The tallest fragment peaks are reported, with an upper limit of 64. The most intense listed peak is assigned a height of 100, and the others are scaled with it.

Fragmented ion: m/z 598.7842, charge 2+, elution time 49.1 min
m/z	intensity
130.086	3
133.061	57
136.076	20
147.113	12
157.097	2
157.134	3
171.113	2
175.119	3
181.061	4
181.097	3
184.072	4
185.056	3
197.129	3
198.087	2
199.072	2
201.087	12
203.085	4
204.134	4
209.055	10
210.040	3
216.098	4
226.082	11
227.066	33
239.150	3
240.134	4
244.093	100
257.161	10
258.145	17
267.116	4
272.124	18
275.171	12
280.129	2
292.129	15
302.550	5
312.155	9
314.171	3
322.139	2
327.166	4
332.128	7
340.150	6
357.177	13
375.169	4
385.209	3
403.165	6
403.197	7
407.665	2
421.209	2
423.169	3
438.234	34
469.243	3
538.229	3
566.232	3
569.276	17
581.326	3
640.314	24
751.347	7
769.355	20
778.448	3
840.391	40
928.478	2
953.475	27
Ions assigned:
y1 147.11
y2 275.17
y3 438.23
y4 569.28
y5 640.31
y6 769.36
y7 840.39
y8 953.48
b2 244.09
b3 357.18
y1-17 130.09
y2-18 257.16
y2-17 258.15
y3-17 421.21
y6-18 751.35
b2-18 226.08
b2-17 227.07
b3-17 340.15
a2 216.10
internal AE 201.09
internal AM 203.09
internal AEA 272.12
internal YQ 292.13
internal LAE 314.17
internal EAM 332.13
internal LAEA 385.21
internal AEAM 403.17
internal MYQ 423.17
immonium Y 136.08
Peptide matches:
1) DQLAEAMYQK, 0.99
Modified residues: none
Calculated monoisotopic mass: 1195.5543 Da
Error: -0.4 ppm
Share of listed intensity explained: 74%
Backbone bonds with an ion: 8 of 9
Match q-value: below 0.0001
Neutral mass: 1195.554 Da
Residues the ladder does not order: D1-Q2

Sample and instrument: Species: Cajanus cajan. The peptides result from digestion with trypsin. Mass spectrometer: Q Exactive HF.